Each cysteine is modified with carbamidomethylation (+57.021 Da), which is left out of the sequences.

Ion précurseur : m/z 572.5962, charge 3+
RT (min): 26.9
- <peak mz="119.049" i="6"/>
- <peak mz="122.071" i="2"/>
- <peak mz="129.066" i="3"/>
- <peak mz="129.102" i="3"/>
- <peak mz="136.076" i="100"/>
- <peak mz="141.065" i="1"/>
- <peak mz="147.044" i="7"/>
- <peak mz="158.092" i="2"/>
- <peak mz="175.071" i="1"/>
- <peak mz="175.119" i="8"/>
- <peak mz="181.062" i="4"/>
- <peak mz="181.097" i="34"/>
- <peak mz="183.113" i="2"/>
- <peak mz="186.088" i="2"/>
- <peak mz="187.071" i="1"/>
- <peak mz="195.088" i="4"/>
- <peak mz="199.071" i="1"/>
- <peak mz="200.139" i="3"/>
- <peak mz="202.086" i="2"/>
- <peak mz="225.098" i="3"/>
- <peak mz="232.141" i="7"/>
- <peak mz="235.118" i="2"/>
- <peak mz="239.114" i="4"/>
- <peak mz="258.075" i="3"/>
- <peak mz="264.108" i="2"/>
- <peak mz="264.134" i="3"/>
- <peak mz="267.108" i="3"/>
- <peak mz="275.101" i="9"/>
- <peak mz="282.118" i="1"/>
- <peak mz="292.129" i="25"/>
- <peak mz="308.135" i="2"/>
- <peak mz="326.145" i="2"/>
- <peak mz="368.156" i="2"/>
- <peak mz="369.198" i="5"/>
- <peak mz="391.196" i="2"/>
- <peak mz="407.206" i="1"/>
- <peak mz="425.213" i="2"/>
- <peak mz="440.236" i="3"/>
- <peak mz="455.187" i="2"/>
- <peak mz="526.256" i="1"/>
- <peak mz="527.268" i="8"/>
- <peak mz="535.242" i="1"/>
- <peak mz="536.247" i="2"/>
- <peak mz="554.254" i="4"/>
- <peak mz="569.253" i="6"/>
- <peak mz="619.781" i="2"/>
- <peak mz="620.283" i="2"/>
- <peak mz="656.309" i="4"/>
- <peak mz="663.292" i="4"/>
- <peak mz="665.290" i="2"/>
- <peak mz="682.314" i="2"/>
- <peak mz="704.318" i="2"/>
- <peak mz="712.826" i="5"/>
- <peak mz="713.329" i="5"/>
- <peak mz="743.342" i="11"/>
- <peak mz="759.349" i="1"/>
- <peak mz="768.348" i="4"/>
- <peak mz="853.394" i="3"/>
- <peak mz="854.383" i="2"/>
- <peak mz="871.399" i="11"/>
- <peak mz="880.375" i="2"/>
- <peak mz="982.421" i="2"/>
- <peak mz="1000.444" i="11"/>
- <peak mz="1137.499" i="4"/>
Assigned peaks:
imm. Y: 136.08
y1-NH3: 158.09
y1: 175.12
HG internal: 195.09
y2: 232.14
TH internal: 239.11
y5++: 264.13
HE internal: 267.11
b2-NH3: 275.10
b2: 292.13
STH-H2O internal: 308.14
STH internal: 326.15
THE internal: 368.16
y3: 369.20
b3: 391.20
VSTH internal: 425.21
y4: 440.24
STHE internal: 455.19
y5: 527.27
y10++: 569.25
y11++: 619.78
y11++ isotope: 620.28
y6: 656.31
y12++: 663.29
b12-H2O++: 665.29
y13-NH3++: 704.32
y13++: 712.83
y13++ isotope: 713.33
y7: 743.34
y14-NH3++: 768.35
y8-H2O: 853.39
y8-NH3: 854.38
y8: 871.40
y9-H2O: 982.42
y9: 1000.44
y10: 1137.50
Putative IDs:
* YQVSTHEQSESAHGR | secure
Modifications: none | Chemical formula: C70H106N24O27 | Mass error: +0.5 ppm | Bond coverage: 13 of 14 | From protein: Filaggrin (FLG, P20930) | Protein's organism: Homo sapiens | Observed mass: 1714.767 Da | Specificity: one end was not made by the enzyme

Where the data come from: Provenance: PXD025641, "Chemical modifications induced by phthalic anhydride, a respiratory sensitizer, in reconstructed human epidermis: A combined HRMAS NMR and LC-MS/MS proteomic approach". The sample was taken from Homo sapiens. The sample: material: reconstructed human epidermis; treatment: phthalic anhydride (13C). Proteolysis was carried out with trypsin. Mass spectrometer used: Q Exactive HF.